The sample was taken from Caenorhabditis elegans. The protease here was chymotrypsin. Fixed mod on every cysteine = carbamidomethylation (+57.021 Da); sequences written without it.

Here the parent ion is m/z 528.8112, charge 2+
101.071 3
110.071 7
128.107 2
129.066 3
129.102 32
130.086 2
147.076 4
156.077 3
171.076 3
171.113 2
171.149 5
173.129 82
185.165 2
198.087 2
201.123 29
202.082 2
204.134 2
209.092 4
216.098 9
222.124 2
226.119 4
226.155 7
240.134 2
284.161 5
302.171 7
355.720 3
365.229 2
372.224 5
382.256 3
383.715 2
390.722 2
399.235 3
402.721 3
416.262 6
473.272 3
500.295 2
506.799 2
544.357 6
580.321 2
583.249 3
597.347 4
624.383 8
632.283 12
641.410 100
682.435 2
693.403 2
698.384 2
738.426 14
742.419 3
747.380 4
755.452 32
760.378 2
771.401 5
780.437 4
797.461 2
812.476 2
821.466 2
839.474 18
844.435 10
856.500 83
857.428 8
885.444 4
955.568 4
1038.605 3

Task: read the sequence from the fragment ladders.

The precursor is at m/z 528.8112, its charge is 2+, and its neutral mass is 1055.608 Da.

Series: y; read from: C-terminus; start: water plus a proton (19.018):
y1 147.076: +128.058 = Q
y3 416.262: +269.186 = a mass that would fit L/I + R
y4 544.357: +128.095 = K
y5 641.410: +97.053 = P
y6 755.452: +114.042 = N
y7 856.500: +101.048 = T
y8 955.568: +99.068 = V
From: last y ion; to: whole peptide (MH+); difference: 101.05 = T

b-ion ladder, read starting at the N-terminus, from a single proton (1.007):
b2 201.123: +200.116 = a mass that would fit L/I + S, or T + V
b3 302.171: +101.048 = T
b? 797.461: +495.290 = an unread stretch
What remains between the final b ion and the whole peptide (MH+, less water)? 241.14 = a mass that would fit L/I + Q

Joining the ladders at b 797.461 and y 416.262: 156.10 = R
Joining the ladders at b 797.461 and y 147.076: 113.09 = L/I

matched_peptide = TVTNPKRIQ; calculated_mass = 1055.609 Da. Caveat: nothing in these steps tells L from I.

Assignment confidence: 99%
Peak identities: 101.071 -> Imm-Q | 129.066 -> y_1-H2O | 147.076 -> y_1 | 173.129 -> a_2 | 198.087 -> int TN-H2O | 201.123 -> b_2 | 216.098 -> int TN | 226.155 -> int PK | 284.161 -> b_3-H2O | 302.171 -> b_3 | 382.256 -> int PKR | 390.722 -> b_7-NH3^2 | 399.235 -> b_7^2 | 416.262 -> y_3 | 544.357 -> y_4 | 624.383 -> y_5-NH3 | 641.410 -> y_5 | 738.426 -> y_6-NH3 | 755.452 -> y_6 | 780.437 -> b_7-NH3 | 797.461 -> b_7 | 839.474 -> y_7-NH3 | 856.500 -> y_7 | 955.568 -> y_8